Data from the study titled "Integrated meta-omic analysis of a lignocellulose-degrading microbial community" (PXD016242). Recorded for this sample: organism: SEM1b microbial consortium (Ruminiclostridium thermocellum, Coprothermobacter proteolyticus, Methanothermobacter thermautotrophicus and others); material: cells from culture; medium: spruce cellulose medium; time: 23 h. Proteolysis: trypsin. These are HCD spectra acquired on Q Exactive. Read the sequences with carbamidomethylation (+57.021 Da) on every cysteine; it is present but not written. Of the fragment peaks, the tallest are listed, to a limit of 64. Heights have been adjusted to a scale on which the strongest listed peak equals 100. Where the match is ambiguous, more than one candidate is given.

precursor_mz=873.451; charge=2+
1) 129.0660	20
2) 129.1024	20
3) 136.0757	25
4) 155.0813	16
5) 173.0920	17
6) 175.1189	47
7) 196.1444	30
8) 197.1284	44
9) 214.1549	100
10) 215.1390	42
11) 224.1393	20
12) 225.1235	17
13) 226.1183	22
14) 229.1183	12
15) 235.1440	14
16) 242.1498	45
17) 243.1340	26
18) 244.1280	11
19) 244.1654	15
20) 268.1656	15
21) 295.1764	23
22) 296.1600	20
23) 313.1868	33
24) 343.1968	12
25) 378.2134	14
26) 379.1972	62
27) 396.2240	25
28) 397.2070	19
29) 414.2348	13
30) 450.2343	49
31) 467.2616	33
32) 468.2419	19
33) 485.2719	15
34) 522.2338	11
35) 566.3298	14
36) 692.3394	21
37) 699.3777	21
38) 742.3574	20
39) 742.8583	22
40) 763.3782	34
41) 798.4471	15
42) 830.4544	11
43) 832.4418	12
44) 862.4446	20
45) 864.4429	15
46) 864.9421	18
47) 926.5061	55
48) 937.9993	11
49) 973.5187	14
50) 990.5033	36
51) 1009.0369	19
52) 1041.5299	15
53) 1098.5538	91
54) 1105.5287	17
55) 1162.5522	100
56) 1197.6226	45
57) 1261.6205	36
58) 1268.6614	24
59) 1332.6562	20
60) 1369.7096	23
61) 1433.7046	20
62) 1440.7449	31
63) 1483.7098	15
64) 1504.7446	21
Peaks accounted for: int GA = 129.0660, int AT-H2O = 155.0813, int AT = 173.0920, y1 = 175.1189, a2 = 214.1549, b2-H2O = 224.1393, b2-NH3 = 225.1235, int ATA-H2O = 226.1183, b2 = 242.1498, int ATA = 244.1280, b3-H2O = 295.1764, b3-NH3 = 296.1600, b3 = 313.1868, int ATAV = 343.1968, b4-H2O = 396.2240, b4-NH3 = 397.2070, b4 = 414.2348, b5-H2O = 467.2616, b5-NH3 = 468.2419, b5 = 485.2719, y4 = 522.2338, b6-H2O = 566.3298, y6 = 692.3394, y7-CH4SO = 699.3777, y7 = 763.3782, y8-CH4SO = 798.4471, y8 = 862.4446, precursor-H2O^2 = 864.4429, precursor-H2O^2 M+1 = 864.9421, y10-CH4SO = 926.5061, y10 = 990.5033, y11-CH4SO = 1041.5299, y12-CH4SO = 1098.5538, y11 = 1105.5287, y12 = 1162.5522, y13-CH4SO = 1197.6226, y13 = 1261.6205, y14-CH4SO = 1268.6614, y14 = 1332.6562, y15-CH4SO = 1369.7096, y15 = 1433.7046, y16-CH4SO = 1440.7449, y16 = 1504.7446
Call: QIATAVGDGAVAGIM[Oxidation]AER - 99%
PTMs: oxidation on M15
Formula: C72H124N22O26S
Theoretical neutral mass: 1744.8778 Da
Matched intensity: 71%
Bond coverage: 12 of 17
From protein: Thioredoxin reductase (Cthe_1946, A3DGT5)
Stretches of unproven order: Q1-I2, G9-A10, G13-I14, M15-E17